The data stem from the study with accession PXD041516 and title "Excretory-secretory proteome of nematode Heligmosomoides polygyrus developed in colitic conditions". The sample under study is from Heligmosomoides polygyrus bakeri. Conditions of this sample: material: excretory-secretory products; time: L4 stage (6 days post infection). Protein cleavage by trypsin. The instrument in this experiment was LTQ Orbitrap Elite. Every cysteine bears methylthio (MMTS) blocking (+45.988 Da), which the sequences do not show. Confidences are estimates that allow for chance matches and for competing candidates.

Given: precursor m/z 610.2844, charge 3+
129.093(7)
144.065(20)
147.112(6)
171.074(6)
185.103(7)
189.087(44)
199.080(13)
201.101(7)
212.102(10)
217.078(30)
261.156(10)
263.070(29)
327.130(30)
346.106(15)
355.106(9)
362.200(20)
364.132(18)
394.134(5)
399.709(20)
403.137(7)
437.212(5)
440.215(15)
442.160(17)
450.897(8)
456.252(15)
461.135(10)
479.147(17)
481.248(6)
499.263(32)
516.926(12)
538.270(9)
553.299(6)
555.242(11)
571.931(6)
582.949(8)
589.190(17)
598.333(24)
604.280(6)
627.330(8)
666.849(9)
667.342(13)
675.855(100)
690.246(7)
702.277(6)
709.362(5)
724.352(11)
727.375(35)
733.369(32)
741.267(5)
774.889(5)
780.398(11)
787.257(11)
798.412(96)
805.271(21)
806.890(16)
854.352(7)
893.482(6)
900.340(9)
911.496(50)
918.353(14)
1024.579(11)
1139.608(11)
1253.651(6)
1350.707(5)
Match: DTM[Oxidation]DPNDLLAEVHTNK (99%)
Elemental formula: C75H121N21O30S
Calculated monoisotopic mass: 1827.8309 Da
Intensity explained: 77%
Backbone bonds with an ion: 13 of 15
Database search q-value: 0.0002
Organism: Heligmosomoides polygyrus
Neutral mass: 1827.831 Da
Stretches of unproven order: D1-T2, H13-T14
Interpreted peaks: y1 (147.11), y2 (261.16), y4 (499.26), y5 (598.33), y6 (727.38), y7 (798.41), y7 2+ (399.71), y8 (911.50), y8 2+ (456.25), y9 (1024.58), y10 (1139.61), y11 (1253.65), y11 2+ (627.33), y12 (1350.71), y12 2+ (675.86), y13 2+ (733.37), y14 2+ (806.89), b4 (479.15), b6 (690.25), b7 (805.27), b8 (918.35), y4-H2O (481.25), y6-H2O (709.36), y7-H2O (780.40), y8-H2O (893.48), y12-H2O 2+ (666.85), y12-NH3 2+ (667.34), y14-CH4SO 2+ (774.89), b3-H2O (346.11), b4-H2O (461.14), b7-CH4SO (741.27), b7-H2O (787.26), b8-CH4SO (854.35), b8-H2O (900.34), a2 (189.09), prec-H2O 3+ (604.28), int PN (212.10), int M[Oxidation]D (263.07), int DPN (327.13), int PNDL (440.22), int DPND (442.16), int PNDLL (553.30)